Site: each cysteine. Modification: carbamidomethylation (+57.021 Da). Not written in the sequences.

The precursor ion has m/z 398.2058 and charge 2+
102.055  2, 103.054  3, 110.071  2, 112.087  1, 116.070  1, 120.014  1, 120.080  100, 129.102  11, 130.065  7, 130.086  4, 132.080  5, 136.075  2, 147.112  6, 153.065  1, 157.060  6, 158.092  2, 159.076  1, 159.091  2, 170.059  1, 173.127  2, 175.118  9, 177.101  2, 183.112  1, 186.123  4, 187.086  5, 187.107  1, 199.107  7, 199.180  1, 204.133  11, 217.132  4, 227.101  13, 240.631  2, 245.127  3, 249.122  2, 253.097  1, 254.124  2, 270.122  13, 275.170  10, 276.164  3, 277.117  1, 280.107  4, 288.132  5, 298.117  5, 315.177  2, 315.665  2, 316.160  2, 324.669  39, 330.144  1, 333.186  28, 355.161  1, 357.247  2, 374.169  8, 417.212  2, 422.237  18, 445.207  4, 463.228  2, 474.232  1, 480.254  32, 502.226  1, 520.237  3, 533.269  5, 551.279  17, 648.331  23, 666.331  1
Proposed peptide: FPEFAGK
Assignment confidence: 99%
Chemical formula: C39H54N8O10; Error: +1.0 ppm; Share of listed intensity explained: 64%; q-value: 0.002; Stretches of unproven order: none
Ions assigned: 102.055 (imm. E); 120.080 (imm. F); 129.102 (y1-H2O+); 130.086 (y1-NH3+); 147.112 (y1+); 186.123 (y2-H2O+); 187.107 (y2-NH3+); 199.107 (int PE-CO); 204.133 (y2+); 217.132 (a2+); 227.101 (int PE); 245.127 (b2+); 249.122 (int EF-CO); 275.170 (y3+); 277.117 (int EF); 315.665 (y6-H2O++); 324.669 (y6++); 374.169 (b3+); 422.237 (y4+); 445.207 (int PEFA); 502.226 (int PEFAG); 533.269 (y5-H2O+); 551.279 (y5+); 648.331 (y6+)

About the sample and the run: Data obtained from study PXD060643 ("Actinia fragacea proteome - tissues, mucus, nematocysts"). Biological source: Actinia fragacea. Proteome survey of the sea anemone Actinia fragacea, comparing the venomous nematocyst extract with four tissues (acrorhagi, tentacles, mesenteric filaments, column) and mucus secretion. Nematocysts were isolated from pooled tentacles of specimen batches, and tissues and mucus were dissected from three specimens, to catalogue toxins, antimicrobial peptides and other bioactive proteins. Recorded for this sample: extract: SDT buffer protein extract, trypsin digest. Enzyme: trypsin. Spectra were acquired on Q Exactive HF.